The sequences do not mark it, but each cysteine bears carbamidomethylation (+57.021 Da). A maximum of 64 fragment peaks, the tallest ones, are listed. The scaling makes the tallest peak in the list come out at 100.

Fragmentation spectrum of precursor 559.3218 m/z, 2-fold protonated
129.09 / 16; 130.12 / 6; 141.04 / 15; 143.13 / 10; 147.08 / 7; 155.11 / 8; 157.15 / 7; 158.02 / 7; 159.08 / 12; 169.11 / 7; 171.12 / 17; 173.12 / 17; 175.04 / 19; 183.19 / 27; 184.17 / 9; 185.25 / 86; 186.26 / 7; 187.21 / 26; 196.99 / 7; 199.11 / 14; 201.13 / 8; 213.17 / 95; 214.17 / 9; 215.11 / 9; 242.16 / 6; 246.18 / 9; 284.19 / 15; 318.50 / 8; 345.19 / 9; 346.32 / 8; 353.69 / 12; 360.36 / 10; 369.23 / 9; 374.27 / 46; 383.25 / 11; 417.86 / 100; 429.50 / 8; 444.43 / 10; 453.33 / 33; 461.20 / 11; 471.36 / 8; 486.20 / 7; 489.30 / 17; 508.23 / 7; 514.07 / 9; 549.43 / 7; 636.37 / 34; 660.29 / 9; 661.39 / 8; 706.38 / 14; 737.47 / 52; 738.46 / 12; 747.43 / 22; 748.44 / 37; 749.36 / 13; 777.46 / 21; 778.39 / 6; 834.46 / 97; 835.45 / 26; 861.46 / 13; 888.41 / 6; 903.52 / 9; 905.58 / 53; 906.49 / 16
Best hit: LVAPTFDARK
Certainty: 99%
Modified residues: none
Monoisotopic mass: 1116.6291 Da
Bonds covered: 7 of 9
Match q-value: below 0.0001
From protein: Fatty acid synthase (MSMEI_4637, I7GCU8)
Position in protein: 2043-2052
Neutral mass: 1116.629 Da
Residues the ladder does not order: L1-V2, A8-R9
Peak labels:
ion	m/z
y1	147.08
y3	374.27
y4	489.30
y5	636.37
y6	737.47
y6++	369.23
y7	834.46
y7++	417.86
y8	905.58
y8++	453.33
b2	213.17
b3	284.19
y1-H2O	129.09
y8-NH3	888.41
a2	185.25
y6 iso1	738.46
y7 iso1	835.45
y8 iso1	906.49

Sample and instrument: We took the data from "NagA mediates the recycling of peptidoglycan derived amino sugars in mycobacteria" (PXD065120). The sample material stems from Mycolicibacterium smegmatis. Recorded for this sample: material: whole cells; medium: Middlebrook 7H9; time: mid-exponential phase (OD600 0.8); genotype: wild type. Proteolysis: trypsin. Tandem mass spectra were obtained on Orbitrap Fusion. Expect fragment mass errors of up to 0.5 m/z.